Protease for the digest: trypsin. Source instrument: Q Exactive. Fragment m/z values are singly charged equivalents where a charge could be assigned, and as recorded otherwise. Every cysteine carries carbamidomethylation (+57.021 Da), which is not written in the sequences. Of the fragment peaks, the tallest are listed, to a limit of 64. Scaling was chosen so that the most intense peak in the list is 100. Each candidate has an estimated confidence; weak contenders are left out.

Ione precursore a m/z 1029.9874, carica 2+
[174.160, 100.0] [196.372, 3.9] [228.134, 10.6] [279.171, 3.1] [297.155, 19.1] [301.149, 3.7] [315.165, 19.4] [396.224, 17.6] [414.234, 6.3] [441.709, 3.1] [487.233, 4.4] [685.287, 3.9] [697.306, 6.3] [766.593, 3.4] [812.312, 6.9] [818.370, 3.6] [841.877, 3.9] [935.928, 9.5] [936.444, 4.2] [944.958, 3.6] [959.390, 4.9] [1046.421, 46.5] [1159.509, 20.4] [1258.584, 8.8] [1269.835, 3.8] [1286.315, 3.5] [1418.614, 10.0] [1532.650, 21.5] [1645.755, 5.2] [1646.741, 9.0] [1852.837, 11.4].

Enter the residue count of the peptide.
The peptide has 19 residues.

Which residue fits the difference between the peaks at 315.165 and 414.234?
The two peaks differ by 99.069; this matches valine (V), residue mass 99.068.

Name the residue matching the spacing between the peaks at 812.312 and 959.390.
gap=147.078; residue=phenylalanine (F); residue mass=147.068

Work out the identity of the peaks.
697.306 is y7, 812.312 is y8, 959.390 is y9, 1046.421 is y10, 1159.509 is y11, 1258.584 is y12, 1418.614 is y13, 1532.650 is y14, 1645.755 is y15, 228.134 is b2, 315.165 is b3, 414.234 is b4, 297.155 is b3-18, 396.224 is b4-18, 301.149 is int(NSV), 487.233 is int(VLNC)

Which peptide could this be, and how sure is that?
INSVLNCVISFDSSSSSDK
Estimated confidence: 99%
Other possibilities: nothing close